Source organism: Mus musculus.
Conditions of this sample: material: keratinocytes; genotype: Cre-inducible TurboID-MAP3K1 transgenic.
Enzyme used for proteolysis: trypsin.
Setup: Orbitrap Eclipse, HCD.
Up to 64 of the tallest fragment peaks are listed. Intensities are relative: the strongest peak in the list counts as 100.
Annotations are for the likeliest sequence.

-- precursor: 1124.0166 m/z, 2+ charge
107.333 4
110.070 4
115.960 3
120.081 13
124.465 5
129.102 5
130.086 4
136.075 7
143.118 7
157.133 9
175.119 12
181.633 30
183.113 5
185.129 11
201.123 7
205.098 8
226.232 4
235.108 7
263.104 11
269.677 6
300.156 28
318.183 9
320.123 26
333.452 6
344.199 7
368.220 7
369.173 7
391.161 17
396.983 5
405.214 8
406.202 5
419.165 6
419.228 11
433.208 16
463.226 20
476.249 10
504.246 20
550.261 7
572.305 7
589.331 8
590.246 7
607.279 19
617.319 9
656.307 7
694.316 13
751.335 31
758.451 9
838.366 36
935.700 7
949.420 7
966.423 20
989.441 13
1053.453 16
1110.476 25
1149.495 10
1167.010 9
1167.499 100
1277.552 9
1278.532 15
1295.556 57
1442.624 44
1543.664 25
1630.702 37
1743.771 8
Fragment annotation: Imm-F 120.08 | a2 157.13 | y1 175.12 | int(LS-18) 183.11 | b2 185.13 | int(LS) 201.12 | int(FG) 205.10 | int(DF-28) 235.11 | int(DF) 263.10 | b3 300.16 | int(FGL) 318.18 | int(DFG) 320.12 | int(ADFG) 391.16 | int(FGLS) 405.21 | y4 406.20 | int(DFGL) 433.21 | y5 463.23 | a5 476.25 | b5 504.25 | y6 550.26 | y7-17 590.25 | y7 607.28 | y8 694.32 | y9 751.34 | y10 838.37 | y11 966.42 | y12 1053.45 | y13 1110.48 | y14-18 1149.50 | y14 1167.50 | y15-18 1277.55 | y15-17 1278.53 | y15 1295.56 | y16 1442.62 | y17 1543.66 | y18 1630.70 | y19 1743.77
Call: LADFGLSTFQGGSQSGSGSGSGSR
Confidence: 0.99
Modifications: none
Error: -0.6 ppm
Taxon: Mus musculus
Residues the ladder does not order: L1-A2, F4-G5, S21-S23